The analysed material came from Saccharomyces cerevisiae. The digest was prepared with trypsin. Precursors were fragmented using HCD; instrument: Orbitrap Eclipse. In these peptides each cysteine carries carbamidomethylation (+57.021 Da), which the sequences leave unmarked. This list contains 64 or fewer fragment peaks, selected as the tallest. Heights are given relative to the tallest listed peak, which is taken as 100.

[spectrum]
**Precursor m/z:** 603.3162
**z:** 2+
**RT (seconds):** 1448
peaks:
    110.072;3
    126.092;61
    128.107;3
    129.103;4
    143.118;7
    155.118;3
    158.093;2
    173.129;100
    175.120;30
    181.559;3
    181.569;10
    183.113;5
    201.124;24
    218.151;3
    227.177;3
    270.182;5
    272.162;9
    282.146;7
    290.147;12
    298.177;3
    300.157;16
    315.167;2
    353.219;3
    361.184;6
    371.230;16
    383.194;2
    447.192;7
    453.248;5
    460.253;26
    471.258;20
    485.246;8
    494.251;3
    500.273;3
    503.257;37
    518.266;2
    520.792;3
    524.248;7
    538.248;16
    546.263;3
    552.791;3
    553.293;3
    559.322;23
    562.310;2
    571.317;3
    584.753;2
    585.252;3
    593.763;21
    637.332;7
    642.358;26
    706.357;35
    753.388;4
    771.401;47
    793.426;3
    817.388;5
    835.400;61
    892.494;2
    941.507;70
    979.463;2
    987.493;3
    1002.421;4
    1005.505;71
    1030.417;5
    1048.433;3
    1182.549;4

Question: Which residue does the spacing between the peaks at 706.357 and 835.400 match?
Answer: Between the peaks lies a gap of 129.043, matching glutamate (E), for which the residue mass is 129.043.

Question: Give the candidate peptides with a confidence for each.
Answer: TVK[Acetyl]EM[Oxidation]VK[Acetyl]DR [90%]

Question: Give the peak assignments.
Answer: imm(K(ac)-NH3) 126.09; imm(K(ac)) 143.12; y(1)-NH3 158.09; a(2) 173.13; y(1) 175.12; b(2)-H2O 183.11; b(2) 201.12; internal-VK[Acetyl] 270.18; internal-K[Acetyl]E-CO 272.16; internal-K[Acetyl]E-H2O 282.15; y(2) 290.15; internal-K[Acetyl]E 300.16; b(3)-H2O 353.22; b(3) 371.23; internal-K[Acetyl]EM[Oxidation] 447.19; y(3) 460.25; y(7)-CH4SO^2+ 471.26; y(7)-H2O^2+ 494.25; b(4) 500.27; y(7)^2+ 503.26; y(8)-CH4SO^2+ 520.79; internal-VK[Acetyl]EM[Oxidation] 546.26; y(8)^2+ 552.79; y(8)^2+ 13C 553.29; y(4) 559.32; prec-CH4SO^2+ 571.32; y(5)-CH4SO 642.36; y(5) 706.36; y(6)-CH4SO 771.40; y(6)-H2O 817.39; y(6) 835.40; y(7)-CH4SO 941.51; y(7)-H2O 987.49; y(7) 1005.51